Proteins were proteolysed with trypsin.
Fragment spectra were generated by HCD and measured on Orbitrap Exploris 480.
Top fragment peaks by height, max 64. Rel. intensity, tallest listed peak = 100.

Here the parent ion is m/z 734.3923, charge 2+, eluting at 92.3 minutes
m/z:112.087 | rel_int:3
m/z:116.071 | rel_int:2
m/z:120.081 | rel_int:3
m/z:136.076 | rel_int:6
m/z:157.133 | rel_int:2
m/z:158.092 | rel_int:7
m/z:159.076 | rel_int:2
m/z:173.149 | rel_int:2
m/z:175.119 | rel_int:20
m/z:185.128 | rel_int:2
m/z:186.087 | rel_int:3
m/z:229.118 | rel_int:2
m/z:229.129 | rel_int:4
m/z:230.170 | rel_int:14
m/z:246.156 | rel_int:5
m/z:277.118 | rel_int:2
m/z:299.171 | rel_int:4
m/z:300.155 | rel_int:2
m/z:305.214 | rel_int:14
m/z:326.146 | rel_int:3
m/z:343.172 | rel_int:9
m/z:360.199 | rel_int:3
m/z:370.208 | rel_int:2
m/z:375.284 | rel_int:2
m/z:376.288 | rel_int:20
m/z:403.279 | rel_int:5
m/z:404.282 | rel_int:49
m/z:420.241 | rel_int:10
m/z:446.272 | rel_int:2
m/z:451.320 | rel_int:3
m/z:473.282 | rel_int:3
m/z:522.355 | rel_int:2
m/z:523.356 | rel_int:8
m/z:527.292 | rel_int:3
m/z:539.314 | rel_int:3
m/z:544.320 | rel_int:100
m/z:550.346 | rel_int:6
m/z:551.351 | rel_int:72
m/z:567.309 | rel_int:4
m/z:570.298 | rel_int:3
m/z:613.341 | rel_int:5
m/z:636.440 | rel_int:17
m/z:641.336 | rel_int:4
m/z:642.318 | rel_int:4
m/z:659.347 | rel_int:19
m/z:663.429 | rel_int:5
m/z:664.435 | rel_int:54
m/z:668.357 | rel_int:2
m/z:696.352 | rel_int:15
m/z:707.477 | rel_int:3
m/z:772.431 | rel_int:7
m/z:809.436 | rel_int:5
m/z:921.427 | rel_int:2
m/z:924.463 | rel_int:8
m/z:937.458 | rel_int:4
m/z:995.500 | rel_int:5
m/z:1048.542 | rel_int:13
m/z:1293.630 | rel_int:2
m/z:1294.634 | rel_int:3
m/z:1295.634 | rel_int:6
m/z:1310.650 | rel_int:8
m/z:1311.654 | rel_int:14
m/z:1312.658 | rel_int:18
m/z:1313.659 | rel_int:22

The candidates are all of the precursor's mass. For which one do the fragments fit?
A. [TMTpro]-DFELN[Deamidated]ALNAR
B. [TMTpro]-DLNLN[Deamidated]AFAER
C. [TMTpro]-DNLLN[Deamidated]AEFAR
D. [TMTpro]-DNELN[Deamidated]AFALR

A
In terms of matched b and y ions, the counts are 14 for A, 3 for B, 4 for C and 3 for D.

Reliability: 99%
Matched peaks: 544.320 is y5, 175.119 is y1, 659.347 is y6, 696.352 is b3, 305.214 is cleaved tag, 1048.542 is y9, 420.241 is b1, 343.172 is y3-NH3, 924.463 is b5, 772.431 is y7, 158.092 is y1-NH3, 995.500 is b6, 809.436 is b4, 246.156 is y2, 299.171 is int. ALN, 567.309 is b2, 642.318 is y6-NH3, 229.129 is y2-NH3, 527.292 is y5-NH3, 112.087 is imm R-NH3, 120.081 is imm F, 539.314 is a2, 360.199 is y3, 473.282 is y4, 668.357 is a3, 370.208 is int. ALNA, 300.155 is int. LN[Deamidated]A